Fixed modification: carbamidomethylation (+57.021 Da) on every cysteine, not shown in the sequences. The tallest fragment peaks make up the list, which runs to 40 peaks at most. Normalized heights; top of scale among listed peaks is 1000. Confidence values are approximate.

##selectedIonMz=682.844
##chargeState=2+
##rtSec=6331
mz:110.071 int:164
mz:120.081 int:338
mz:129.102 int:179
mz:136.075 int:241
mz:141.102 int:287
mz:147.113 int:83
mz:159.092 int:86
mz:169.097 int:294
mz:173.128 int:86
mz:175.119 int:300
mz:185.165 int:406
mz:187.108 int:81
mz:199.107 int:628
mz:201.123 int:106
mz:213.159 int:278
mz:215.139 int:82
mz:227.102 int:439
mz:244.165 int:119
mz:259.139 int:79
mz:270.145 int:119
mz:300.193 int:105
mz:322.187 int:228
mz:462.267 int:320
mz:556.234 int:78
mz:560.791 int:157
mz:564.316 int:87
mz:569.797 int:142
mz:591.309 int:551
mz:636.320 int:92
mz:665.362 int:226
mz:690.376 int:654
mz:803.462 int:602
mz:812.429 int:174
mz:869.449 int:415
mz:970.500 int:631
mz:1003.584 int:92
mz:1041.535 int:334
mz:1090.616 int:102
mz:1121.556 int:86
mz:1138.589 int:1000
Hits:
* PEPATGFTLEFR: 0.99
Formula: C63H93N15O19 | Theoretical neutral mass: 1363.6772 Da | Intensity explained: 57% | Species: Mus musculus | Measured neutral mass: 1363.673 Da | Stretches of unproven order: P1-E2, L9-E10
Annotation: immonium F = 120.081; internal PA-CO = 141.102; internal PA = 169.097; y1 = 175.119; a2 = 199.107; internal TL = 215.139; b2 = 227.102; internal PAT = 270.145; y2 = 322.187; y10-H2O++ = 560.791; y4 = 564.316; y10++ = 569.797; y5 = 665.362; y6 = 812.429; y7 = 869.449; y8 = 970.500; y9 = 1041.535; y10-NH3 = 1121.556; y10 = 1138.589

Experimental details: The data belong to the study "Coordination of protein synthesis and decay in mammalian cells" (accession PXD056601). The sample material stems from Mus musculus. Enzyme: trypsin. The spectra come from Orbitrap Exploris 480, and fragmentation was by HCD.